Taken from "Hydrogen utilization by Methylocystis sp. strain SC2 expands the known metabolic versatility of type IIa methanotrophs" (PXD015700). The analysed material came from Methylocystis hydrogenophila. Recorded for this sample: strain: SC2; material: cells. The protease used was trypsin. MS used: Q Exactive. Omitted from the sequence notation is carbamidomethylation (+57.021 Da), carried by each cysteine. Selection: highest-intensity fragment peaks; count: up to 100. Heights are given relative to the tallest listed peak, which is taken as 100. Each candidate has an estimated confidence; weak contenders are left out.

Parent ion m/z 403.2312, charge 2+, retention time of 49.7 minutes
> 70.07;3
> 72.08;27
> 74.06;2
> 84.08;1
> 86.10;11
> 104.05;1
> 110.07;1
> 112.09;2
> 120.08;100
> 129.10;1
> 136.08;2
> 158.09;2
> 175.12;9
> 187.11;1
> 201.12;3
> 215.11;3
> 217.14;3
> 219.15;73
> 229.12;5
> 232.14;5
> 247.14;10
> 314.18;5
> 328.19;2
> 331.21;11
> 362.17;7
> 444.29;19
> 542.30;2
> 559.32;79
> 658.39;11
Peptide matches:
- FVDLVGR (99%)
PTMs: none
Elemental formula: C37H60N10O10
Explained intensity: 96%
Cleavages seen: 6 of 6
Observed mass: 804.448 Da
Peaks accounted for:
| m/z | ion |
|---|---|
| 175.12 | y1 +R |
| 232.14 | y2 +G |
| 331.21 | y3 +V |
| 444.29 | y4 +L |
| 559.32 | y5 +D |
| 658.39 | y6 +V |
| 247.14 | b2 +FV |
| 362.17 | b3 +D |
| 158.09 | y1-NH3 |
| 215.11 | y2-NH3 |
| 314.18 | y3-NH3 |
| 542.30 | y5-NH3 |
| 219.15 | a2 |
| 201.12 | int(DL-CO) |
| 229.12 | int(DL) |
| 328.19 | int(VDL) |
| 72.08 | imm V |
| 86.10 | imm L/I |
| 112.09 | imm R-NH3 |
| 120.08 | imm F |